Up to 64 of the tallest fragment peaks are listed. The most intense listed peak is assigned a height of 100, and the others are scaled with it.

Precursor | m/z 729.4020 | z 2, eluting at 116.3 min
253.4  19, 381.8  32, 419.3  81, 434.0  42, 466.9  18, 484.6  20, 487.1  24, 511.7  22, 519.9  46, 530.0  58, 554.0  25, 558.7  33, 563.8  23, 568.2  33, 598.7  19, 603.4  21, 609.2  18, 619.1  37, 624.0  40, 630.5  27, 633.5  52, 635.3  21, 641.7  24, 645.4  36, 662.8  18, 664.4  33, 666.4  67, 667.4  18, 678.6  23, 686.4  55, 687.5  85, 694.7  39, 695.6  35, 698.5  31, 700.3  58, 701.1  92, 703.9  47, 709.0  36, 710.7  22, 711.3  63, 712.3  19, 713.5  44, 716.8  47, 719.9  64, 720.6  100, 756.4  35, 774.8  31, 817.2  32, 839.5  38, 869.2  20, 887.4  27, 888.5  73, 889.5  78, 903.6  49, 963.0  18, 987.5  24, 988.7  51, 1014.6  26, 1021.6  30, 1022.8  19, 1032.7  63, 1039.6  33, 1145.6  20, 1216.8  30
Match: LQALEFHTVPFR
ID confidence: near certain, 99%
Bonds covered: 7 of 11; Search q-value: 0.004; Specificity: one end was not made by the enzyme; Residues the ladder does not order: L1-Q2, T8-V9, P10-R12
Peak assignments:
m/z 720.6: parent-H2O++
m/z 419.3: y3
m/z 1032.7: y8
m/z 903.6: y7
m/z 839.5: b7
m/z 756.4: y6
m/z 1039.6: b9
m/z 1021.6: b9-H2O
m/z 1216.8: y10
m/z 1014.6: y8-H2O
m/z 1145.6: y9
m/z 609.2: y10++

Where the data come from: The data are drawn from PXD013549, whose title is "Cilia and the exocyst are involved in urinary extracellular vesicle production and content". organism=Canis lupus familiaris. The study asks how the exocyst subunit Exoc5, needed for ciliogenesis, affects the number and protein content of extracellular vesicles released by kidney tubule (MDCK) cells. Vesicles from control, Exoc5 knockdown and EXOC5 overexpressing MDCK cells, each in triplicate, were analysed by shotgun proteomics. Digestion of the proteins employed trypsin. Data were collected on LTQ Orbitrap Elite. Fragment masses are of low resolution, good to about 0.5 m/z.